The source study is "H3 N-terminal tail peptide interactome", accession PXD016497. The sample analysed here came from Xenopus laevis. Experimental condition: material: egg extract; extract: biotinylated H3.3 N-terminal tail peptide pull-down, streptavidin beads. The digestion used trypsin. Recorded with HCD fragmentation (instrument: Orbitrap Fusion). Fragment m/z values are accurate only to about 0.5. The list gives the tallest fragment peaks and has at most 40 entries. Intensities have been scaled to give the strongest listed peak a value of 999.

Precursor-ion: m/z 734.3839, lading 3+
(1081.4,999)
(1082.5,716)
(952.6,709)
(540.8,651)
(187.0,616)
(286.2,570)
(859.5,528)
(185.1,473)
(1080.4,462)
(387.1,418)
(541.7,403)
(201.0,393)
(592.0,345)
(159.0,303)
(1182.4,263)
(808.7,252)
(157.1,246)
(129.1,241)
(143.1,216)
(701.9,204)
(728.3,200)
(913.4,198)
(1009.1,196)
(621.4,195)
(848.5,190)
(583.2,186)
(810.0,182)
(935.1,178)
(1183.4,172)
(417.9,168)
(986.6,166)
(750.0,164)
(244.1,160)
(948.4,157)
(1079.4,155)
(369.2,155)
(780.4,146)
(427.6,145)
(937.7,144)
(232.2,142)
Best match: IAIWTTEFENKDAVTHIGR
P(correct): 90%
Alternatives: n/a
Bonds covered: 6 of 18
Stretches of unproven order: I1-A2, T6-V14, T15-I17, G18-R19
Assigned peaks:
(1081.4,999) "unknown"
(1082.5,716) "unknown"
(952.6,709) "y16^2"
(540.8,651) "unknown"
(187.0,616) "unknown"
(286.2,570) "unknown"
(859.5,528) "y15^2"
(185.1,473) "b2"
(1080.4,462) "unknown"
(387.1,418) "unknown"
(541.7,403) "unknown"
(201.0,393) "unknown"
(592.0,345) "unknown"
(159.0,303) "imm(W)"
(1182.4,263) "unknown"
(808.7,252) "y14^2"
(157.1,246) "a2 or y1-H2O"
(129.1,241) "unknown"
(143.1,216) "unknown"
(701.9,204) "unknown"
(728.3,200) "unknown"
(913.4,198) "unknown"
(1009.1,196) "y17^2"
(621.4,195) "unknown"
(848.5,190) "unknown"
(583.2,186) "y5"
(810.0,182) "b14^2"
(935.1,178) "unknown"
(1183.4,172) "unknown"
(417.9,168) "unknown"
(986.6,166) "unknown"
(750.0,164) "unknown"
(244.1,160) "unknown"
(948.4,157) "unknown"
(1079.4,155) "unknown"
(369.2,155) "unknown"
(780.4,146) "unknown"
(427.6,145) "unknown"
(937.7,144) "unknown"
(232.2,142) "y2"